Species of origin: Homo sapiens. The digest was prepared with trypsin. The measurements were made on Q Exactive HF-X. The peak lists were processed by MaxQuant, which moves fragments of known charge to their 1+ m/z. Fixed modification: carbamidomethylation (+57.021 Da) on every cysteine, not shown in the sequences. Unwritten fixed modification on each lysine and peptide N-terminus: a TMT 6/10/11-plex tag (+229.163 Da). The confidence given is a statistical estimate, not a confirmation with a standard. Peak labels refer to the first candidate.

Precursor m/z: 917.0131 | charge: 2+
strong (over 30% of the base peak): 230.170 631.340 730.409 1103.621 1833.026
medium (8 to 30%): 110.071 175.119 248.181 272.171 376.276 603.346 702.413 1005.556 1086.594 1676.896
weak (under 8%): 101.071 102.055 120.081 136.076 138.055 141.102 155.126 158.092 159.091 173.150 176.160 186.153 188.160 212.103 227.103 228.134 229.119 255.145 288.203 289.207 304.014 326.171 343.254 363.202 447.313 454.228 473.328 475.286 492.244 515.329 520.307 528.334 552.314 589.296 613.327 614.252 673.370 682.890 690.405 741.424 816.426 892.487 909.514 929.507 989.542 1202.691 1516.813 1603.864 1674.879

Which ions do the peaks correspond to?
y1 175.12, y2 288.20, y4 515.33, y6 741.42, y8 909.51, y10 1103.62, y10++ 552.31, y11 1202.69, b3 631.34, b4 730.41, y1-NH3 158.09, y8-NH3 892.49, y9-NH3 989.54, y10-NH3 1086.59, b3-H2O 613.33, a1 289.21, a2 475.29, a3 603.35, a4 702.41, p 1833.03, internal PE 227.10, internal QV 228.13, internal EV 229.12, internal PEV 326.17, internal PPPA 363.20, internal PEVQ 454.23, internal PPAPE 492.24, internal PPPAPE 589.30, Q immonium 101.07, E immonium 102.06, W immonium 159.09, tag ion 230.17

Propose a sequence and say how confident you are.
* SWQVPPPAPEVQIR, 99%

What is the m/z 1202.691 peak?
m/z: 1202.691 | Ion: y11 | Description: the last 11 residues (VPPPAPEVQIR), charge 1+

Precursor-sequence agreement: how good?
Theoretical m/z 917.0147; mass error -1.7 ppm.

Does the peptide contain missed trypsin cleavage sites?
The peptide contains none.

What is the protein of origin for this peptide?
BRISC and BRCA1-A complex member 1 (BABAM1, Q9NWV8), residues 72 to 85.